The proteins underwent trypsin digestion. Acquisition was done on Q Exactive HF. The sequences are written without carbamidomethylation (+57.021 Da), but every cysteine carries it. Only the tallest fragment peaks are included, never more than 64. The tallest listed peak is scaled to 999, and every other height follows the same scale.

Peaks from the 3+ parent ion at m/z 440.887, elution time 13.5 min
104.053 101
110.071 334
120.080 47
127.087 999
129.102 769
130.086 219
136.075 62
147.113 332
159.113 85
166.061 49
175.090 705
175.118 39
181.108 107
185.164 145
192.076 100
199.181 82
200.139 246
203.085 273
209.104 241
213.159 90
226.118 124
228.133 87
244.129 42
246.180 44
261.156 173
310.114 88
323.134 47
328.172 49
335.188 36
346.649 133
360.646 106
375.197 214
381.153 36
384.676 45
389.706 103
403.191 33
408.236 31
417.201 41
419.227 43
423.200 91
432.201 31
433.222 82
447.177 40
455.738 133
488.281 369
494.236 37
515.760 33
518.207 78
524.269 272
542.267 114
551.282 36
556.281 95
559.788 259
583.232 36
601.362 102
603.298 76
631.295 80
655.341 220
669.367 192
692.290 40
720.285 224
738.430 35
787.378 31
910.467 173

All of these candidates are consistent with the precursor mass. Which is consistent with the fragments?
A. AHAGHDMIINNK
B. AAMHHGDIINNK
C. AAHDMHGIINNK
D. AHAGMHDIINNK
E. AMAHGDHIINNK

AMAHGDHIINNK, labeled E.

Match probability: 0.99
Explained peaks: {"y1": 147.113, "y2": 261.156, "y3": 375.197, "y4": 488.281, "y5": 601.362, "y6": 738.430, "y8": 910.467, "y8²⁺": 455.738, "y9²⁺": 524.269, "y10²⁺": 559.788, "b2": 203.085, "b6": 583.232, "b7": 720.285, "b7²⁺": 360.646, "y1-H2O": 129.102, "y1-NH3": 130.086, "y2-NH3": 244.129, "y9-NH3²⁺": 515.760, "y10-NH3²⁺": 551.282, "a2": 175.090, "a7": 692.290, "int. AH-CO": 181.108, "int. IN-CO": 200.139, "int. AH": 209.104, "int. IN": 228.133, "int. HGD": 310.114, "int. AHGD": 381.153, "int. GDHI": 423.200, "imm(M)": 104.053, "imm(H)": 110.071}